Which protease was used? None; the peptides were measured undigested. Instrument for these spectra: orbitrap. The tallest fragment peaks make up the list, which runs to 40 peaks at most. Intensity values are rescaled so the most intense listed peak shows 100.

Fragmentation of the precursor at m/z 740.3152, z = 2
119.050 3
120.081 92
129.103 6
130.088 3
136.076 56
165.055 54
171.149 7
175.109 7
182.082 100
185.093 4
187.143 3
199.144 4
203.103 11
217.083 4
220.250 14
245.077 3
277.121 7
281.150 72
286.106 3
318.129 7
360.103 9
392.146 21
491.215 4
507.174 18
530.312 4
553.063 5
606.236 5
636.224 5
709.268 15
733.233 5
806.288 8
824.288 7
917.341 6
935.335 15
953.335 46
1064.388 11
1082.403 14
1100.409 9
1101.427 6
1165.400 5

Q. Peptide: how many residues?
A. The peptide has 12 residues.

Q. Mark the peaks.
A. 182.082 (y1+) | 281.150 (y2+) | 203.103 (b2+) | 318.129 (b3+) | 709.268 (b6+) | 824.288 (b7+) | 953.335 (b8+) | 1100.409 (b9+) | 185.093 (b2-H2O+) | 806.288 (b7-H2O+) | 935.335 (b8-H2O+) | 1082.403 (b9-H2O+) | 175.109 (a2+) | 171.149 (internal VV-CO) | 199.144 (internal VV) | 217.083 (internal TD) | 245.077 (internal ED) | 277.121 (internal FE) | 360.103 (internal EDD) | 392.146 (internal DFE) | 491.215 (internal DEFV) | 507.174 (internal DFED) | 120.081 (imm(F)) | 136.076 (imm(Y))

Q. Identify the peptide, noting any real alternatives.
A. TTDFEDDEFVVY
Certainty: 99%

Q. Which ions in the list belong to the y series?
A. y1 and y2.

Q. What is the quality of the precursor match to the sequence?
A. Error +4.7 ppm vs. calculated m/z 740.3117.